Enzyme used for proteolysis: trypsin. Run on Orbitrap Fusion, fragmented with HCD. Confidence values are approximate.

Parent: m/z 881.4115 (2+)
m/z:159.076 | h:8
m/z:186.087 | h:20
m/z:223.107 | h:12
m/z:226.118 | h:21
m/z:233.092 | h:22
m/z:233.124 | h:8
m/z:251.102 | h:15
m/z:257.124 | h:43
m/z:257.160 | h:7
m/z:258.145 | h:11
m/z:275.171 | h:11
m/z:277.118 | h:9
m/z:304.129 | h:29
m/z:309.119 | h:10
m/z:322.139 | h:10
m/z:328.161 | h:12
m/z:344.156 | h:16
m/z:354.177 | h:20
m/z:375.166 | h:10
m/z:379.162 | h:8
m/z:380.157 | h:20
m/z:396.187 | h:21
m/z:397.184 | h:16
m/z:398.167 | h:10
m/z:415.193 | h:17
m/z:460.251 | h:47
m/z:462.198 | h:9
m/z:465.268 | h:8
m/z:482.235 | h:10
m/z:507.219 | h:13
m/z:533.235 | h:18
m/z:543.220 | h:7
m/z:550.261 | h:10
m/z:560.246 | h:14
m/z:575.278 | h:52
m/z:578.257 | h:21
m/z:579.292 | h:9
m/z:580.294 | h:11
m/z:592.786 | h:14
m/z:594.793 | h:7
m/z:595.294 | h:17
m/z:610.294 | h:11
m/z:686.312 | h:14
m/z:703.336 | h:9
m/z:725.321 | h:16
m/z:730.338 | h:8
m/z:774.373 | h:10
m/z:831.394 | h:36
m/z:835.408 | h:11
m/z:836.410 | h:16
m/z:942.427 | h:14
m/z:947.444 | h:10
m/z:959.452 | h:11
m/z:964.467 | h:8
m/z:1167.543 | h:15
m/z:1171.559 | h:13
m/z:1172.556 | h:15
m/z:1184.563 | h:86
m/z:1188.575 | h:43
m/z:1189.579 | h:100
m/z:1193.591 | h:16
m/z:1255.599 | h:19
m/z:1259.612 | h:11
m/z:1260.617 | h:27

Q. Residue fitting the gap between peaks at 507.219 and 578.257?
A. The spacing of 71.038 matches alanine (A), whose residue mass is 71.037.

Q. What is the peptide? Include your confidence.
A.
* YSAGQAPQQGAQN(deam)GQQK	99%

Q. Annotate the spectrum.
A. 159.076 (internal SA), 186.087 (internal GQ), 223.107 (a2), 226.118 (internal PQ), 233.092 (b2-18), 251.102 (b2), 257.124 (internal QQ), 257.160 (y2-18), 258.145 (y2-17), 275.171 (y2), 304.129 (b3-18), 322.139 (b3), 328.161 (internal AGQA), 344.156 (internal SAGQ), 354.177 (internal PQQ), 379.162 (b4), 460.251 (y4), 482.235 (internal PQQGA), 507.219 (b5), 550.261 (a6), 560.246 (b6-18), 575.278 (y5), 578.257 (b6), 592.786 (y11^2), 610.294 (internal PQQGAQ), 686.312 (y6-17), 703.336 (y6), 774.373 (y7), 831.394 (y8), 942.427 (y9-17), 959.452 (y9), 1167.543 (y11-17), 1184.563 (y11), 1255.599 (y12)